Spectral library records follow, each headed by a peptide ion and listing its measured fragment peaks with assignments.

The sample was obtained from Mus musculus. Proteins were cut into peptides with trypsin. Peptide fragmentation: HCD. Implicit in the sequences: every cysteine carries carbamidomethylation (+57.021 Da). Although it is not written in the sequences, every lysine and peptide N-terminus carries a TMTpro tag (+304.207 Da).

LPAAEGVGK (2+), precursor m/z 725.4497
1. 141.1024 Th / 14 PA-28 internal
2. 143.3078 Th / 10
3. 169.0972 Th / 19 PA internal
4. 179.1698 Th / 11
5. 230.1704 Th / 58
6. 232.1768 Th / 19
7. 233.1799 Th / 34
8. 240.1345 Th / 27 PAA internal
9. 248.1940 Th / 13
10. 304.2303 Th / 27
11. 305.2144 Th / 152 intact tag
12. 369.1773 Th / 26 PAAE internal
13. 388.2884 Th / 18
14. 390.3039 Th / 247 a(1)
15. 417.2959 Th / 21
16. 418.2988 Th / 825 b(1)
17. 426.1992 Th / 20 PAAEG internal
18. 451.3211 Th / 66 y(1)
19. 497.2722 Th / 19
20. 508.3423 Th / 238 y(2)
21. 515.3519 Th / 11 b(2)
22. 516.8049 Th / 52 y(8)^2
23. 525.2664 Th / 19 PAAEGV internal
24. 558.3942 Th / 13 a(3)
25. 573.3471 Th / 10
26. 586.3892 Th / 71 b(3)
27. 607.4109 Th / 47 y(3)
28. 629.4317 Th / 10 a(4)
29. 657.4265 Th / 62 b(4)
30. 664.4319 Th / 186 y(4)
31. 685.4194 Th / 24
32. 685.9207 Th / 47
33. 716.4453 Th / 29 precursor-18^2
34. 728.3940 Th / 14
35. 775.4639 Th / 15 y(5)-18
36. 786.4691 Th / 92 b(5)
37. 793.4745 Th / 99 y(5)
38. 800.4282 Th / 11
39. 803.4376 Th / 19
40. 843.4911 Th / 52 b(6)
41. 864.5117 Th / 108 y(6)
42. 871.4663 Th / 24
43. 872.4656 Th / 48
44. 875.4750 Th / 19
45. 877.4833 Th / 20
46. 914.5646 Th / 19 a(7)
47. 935.5486 Th / 39 y(7)
48. 942.5591 Th / 83 b(7)
49. 999.5806 Th / 31 b(8)
50. 1014.5909 Th / 43 y(8)-18
51. 1017.5906 Th / 11
52. 1032.6016 Th / 999 y(8)
53. 1145.6855 Th / 42
54. 1217.7212 Th / 26
55. 1220.7305 Th / 40
56. 1270.7535 Th / 11
57. 1271.7413 Th / 17
58. 1287.7678 Th / 53
59. 1288.7603 Th / 207
60. 1289.7590 Th / 304
61. 1292.7697 Th / 115
62. 1293.7728 Th / 119
63. 1294.7767 Th / 151
Estimated confidence: 99%